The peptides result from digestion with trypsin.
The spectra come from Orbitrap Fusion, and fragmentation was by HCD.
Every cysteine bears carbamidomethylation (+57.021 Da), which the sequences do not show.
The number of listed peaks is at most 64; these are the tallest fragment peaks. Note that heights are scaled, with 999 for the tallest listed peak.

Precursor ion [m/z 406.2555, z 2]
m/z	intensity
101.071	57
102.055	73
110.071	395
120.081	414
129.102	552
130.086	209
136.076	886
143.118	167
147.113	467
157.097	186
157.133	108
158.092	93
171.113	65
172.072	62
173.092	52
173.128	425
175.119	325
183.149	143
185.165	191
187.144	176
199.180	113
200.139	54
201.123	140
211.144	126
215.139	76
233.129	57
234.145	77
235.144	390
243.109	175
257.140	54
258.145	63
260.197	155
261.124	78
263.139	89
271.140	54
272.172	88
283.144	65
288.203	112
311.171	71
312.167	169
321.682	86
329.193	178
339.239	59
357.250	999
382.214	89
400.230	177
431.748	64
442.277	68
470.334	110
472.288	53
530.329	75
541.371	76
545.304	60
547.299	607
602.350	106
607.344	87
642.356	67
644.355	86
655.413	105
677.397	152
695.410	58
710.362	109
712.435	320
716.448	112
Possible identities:
* VGNALPLK	95%
* VGNALPIK	5%
I/L variants: identical fragment masses.
Modifications: none | Share of listed intensity explained: 32% | Cleavages seen: 7 of 7 | Precursor neutral mass: 810.496 Da | Residues whose order the peaks leave open: none
Fragment matches, taking the likeliest candidate: a2 at 129.10 | y1-NH3 at 130.09 | y1 at 147.11 | b2 at 157.10 | GNA internal at 243.11 | y2 at 260.20 | b3 at 271.14 | y3-H2O at 339.24 | y3 at 357.25 | y4 at 470.33 | y5 at 541.37 | y6 at 655.41 | y7-NH3 at 695.41 | y7 at 712.44